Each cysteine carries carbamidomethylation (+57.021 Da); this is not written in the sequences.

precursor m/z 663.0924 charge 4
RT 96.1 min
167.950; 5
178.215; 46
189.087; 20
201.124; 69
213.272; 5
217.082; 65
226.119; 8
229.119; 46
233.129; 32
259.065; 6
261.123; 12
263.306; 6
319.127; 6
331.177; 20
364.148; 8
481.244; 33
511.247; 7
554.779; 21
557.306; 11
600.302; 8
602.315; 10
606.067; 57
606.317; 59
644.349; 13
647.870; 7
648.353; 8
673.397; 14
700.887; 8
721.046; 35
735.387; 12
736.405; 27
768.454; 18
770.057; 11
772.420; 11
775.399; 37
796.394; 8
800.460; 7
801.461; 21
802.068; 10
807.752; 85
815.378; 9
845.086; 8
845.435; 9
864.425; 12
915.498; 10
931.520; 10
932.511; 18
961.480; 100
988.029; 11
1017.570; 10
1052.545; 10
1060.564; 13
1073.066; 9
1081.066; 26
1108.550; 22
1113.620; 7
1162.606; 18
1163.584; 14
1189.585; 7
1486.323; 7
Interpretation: VEPYGENFNKALVQQMEQLRQK
Probability correct: 0.99
PTMs: none | Formula: C116H185N33O36S | Theoretical neutral mass: 2648.3381 Da | Error: +0.9 ppm | Share of listed intensity explained: 46% | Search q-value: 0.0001 | Precursor neutral mass: 2648.340 Da | Order not fixed by the main ion series: V1-E2, N7-N9, V13-Q14, E17-K22
Fragment ions:
- 201.124: a2
- 229.119: b2
- 606.067: y20^4
- 606.317: y20^4 iso1
- 644.349: y10^2
- 700.887: y11^2
- 721.046: y18^3
- 736.405: y12^2
- 775.399: y19^3
- 800.460: y13^2
- 801.461: y6
- 807.752: y20^3
- 932.511: y7
- 988.029: y16^2
- 1052.545: y17^2
- 1060.564: y8
- 1081.066: y18^2
- 1162.606: y19^2

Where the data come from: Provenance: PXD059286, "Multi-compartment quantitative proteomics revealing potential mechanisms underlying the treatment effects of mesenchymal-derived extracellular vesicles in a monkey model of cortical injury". The sample was prepared from Macaca mulatta. Sample details: material: depleted plasma; health: cortical injury of primary motor cortex; time: 14 days after injury (before second infusion). Protease for the digest: trypsin. Mass spectrometer Orbitrap Fusion Lumos, fragmentation HCD.